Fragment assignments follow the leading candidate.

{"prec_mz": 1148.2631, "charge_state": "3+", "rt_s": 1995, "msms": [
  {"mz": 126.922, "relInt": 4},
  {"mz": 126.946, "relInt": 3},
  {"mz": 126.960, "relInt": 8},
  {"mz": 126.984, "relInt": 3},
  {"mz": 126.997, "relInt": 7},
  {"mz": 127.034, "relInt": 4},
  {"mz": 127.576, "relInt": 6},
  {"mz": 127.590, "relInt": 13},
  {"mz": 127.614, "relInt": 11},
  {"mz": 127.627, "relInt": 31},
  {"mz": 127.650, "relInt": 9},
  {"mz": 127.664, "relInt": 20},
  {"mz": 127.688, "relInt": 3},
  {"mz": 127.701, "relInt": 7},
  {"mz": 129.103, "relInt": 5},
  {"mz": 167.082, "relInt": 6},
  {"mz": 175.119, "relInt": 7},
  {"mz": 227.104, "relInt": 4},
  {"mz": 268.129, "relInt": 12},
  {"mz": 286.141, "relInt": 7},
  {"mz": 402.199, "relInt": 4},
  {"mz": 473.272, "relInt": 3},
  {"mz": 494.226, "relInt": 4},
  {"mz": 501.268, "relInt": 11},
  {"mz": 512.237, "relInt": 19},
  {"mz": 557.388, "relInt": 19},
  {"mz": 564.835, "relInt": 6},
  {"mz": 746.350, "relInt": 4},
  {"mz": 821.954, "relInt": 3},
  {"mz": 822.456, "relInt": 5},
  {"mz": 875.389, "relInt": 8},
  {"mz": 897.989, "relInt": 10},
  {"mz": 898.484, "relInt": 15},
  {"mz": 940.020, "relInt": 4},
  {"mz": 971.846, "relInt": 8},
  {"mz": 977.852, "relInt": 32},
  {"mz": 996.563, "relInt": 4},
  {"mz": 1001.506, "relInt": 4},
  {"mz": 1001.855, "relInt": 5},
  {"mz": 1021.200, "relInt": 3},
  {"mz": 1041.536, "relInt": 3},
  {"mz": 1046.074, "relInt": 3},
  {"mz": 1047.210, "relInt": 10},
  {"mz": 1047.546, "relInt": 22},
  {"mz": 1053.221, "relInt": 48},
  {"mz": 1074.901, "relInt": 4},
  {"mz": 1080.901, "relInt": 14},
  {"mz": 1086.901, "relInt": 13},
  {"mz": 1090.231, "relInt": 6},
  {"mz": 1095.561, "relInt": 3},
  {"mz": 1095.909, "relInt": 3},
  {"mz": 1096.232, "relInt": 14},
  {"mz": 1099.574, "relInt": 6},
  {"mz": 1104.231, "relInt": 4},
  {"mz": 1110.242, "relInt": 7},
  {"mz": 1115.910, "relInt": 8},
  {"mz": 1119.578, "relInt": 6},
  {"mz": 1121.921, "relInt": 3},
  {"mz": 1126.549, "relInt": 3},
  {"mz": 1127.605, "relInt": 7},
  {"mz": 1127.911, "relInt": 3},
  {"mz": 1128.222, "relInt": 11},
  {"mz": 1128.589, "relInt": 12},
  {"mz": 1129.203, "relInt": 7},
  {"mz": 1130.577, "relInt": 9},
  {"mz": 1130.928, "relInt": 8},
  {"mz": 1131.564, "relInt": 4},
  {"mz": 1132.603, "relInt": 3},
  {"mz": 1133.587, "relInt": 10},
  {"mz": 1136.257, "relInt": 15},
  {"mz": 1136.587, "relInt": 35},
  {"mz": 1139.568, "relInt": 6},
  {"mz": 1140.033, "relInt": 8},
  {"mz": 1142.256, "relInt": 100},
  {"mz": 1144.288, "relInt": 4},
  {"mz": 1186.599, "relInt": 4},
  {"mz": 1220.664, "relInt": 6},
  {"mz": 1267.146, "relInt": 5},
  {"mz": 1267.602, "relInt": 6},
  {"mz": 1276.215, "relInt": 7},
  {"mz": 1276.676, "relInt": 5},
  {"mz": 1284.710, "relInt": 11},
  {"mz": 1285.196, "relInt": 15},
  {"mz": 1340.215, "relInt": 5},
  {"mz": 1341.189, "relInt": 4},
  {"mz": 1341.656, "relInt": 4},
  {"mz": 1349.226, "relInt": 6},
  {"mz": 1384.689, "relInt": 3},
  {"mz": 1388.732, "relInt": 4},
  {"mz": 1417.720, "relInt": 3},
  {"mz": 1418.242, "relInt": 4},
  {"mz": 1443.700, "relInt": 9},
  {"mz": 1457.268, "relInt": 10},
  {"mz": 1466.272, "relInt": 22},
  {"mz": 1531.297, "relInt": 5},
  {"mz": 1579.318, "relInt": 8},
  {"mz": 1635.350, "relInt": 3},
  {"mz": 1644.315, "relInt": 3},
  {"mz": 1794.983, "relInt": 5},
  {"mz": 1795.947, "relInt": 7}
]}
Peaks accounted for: 175.119 [y1] | 557.388 [y4] | 564.835 [y9^2] | 821.954 [y14^2] | 940.020 [y16^2] | 996.563 [y17^2] | 1220.664 [y20^2] | 1284.710 [y21^2] | 1349.226 [y22^2] | 1466.272 [y24^2] | 1579.318 [y26^2] | 1053.221 [y26^3] | 1086.901 [y27^3] | 1115.910 [y28^3] | 286.141 [b3] | 512.237 [b5] | 746.350 [b7] | 875.389 [b8] | 1443.700 [b25^2] | 1340.215 [y22-H2O^2] | 1457.268 [y24-H2O^2] | 167.082 [b2-H2O] | 268.129 [b3-H2O] | 494.226 [b5-H2O] | 1142.256 [prec-H2O^3] | 822.456 [y14^2 13C]
What it could be:
1. PSTPEPHEQWYVLHVLSGQENSVRDRIIR (confidence 0.99)
Modified residues: none | Chemical formula: C152H236N46O46 | Calculated mass: 3441.7542 Da | Intensity explained: 38% | Bond coverage: 13 of 28 | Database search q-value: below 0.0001 | Protein match: Transcription termination/antitermination protein NusG (nusG, B2UQY7) | Protein's organism: Akkermansia muciniphila | Measured neutral mass: 3441.767 Da

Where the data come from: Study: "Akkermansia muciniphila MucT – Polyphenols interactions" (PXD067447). Species sampled: Akkermansia muciniphila ATCC BAA-835. Conditions of this sample: strain: MucT (ATCC BAA-835); material: cells; medium: basal medium; treatment: vehicle control; time: 12 h. Protein digestion was performed with trypsin. Instrument: Orbitrap Exploris 480 (fragmentation by HCD).